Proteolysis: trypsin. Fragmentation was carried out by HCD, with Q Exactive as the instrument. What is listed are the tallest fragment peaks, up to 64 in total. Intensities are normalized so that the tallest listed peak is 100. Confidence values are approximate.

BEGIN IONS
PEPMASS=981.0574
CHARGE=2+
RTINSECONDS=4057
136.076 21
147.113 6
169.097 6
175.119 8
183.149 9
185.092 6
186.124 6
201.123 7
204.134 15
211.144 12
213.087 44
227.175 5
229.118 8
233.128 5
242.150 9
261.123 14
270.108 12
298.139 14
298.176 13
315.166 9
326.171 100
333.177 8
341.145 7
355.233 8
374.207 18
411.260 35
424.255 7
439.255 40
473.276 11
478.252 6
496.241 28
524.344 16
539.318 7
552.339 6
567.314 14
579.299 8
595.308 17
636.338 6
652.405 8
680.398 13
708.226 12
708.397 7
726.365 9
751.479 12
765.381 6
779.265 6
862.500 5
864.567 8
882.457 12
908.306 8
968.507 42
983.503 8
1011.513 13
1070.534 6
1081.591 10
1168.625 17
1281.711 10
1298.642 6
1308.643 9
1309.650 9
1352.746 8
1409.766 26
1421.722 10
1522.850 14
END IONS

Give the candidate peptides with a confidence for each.
LPDILGALSLPYIVYEGK (very strong)

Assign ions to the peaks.
m/z 147.113: y1 +K
m/z 204.134: y2 +G
m/z 333.177: y3 +E
m/z 496.241: y4 +Y
m/z 595.308: y5 +V
m/z 708.397: y6 +I
m/z 968.507: y8 +PY
m/z 1081.591: y9 +L
m/z 1168.625: y10 +S
m/z 1281.711: y11 +L
m/z 1352.746: y12 +A
m/z 1409.766: y13 +G
m/z 1522.850: y14 +L
m/z 211.144: b2 +LP
m/z 326.171: b3 +D
m/z 439.255: b4 +I
m/z 552.339: b5 +L
m/z 680.398: b7 +GA
m/z 186.124: y2-H2O
m/z 315.166: y3-H2O
m/z 862.500: b9-H2O
m/z 183.149: a2
m/z 298.176: a3
m/z 411.260: a4
m/z 524.344: a5
m/z 652.405: a7
m/z 185.092: PD-CO internal
m/z 201.123: LS internal
m/z 213.087: PD internal
m/z 227.175: IL internal
m/z 229.118: DI internal
m/z 233.128: PY-CO internal
m/z 242.150: LGA internal
m/z 261.123: PY internal
m/z 355.233: ILGA internal
m/z 374.207: LPY internal
m/z 473.276: PYIV internal
m/z 567.314: PDILGA internal
m/z 636.338: PYIVY internal
m/z 765.381: PYIVYE internal
m/z 136.076: imm(Y)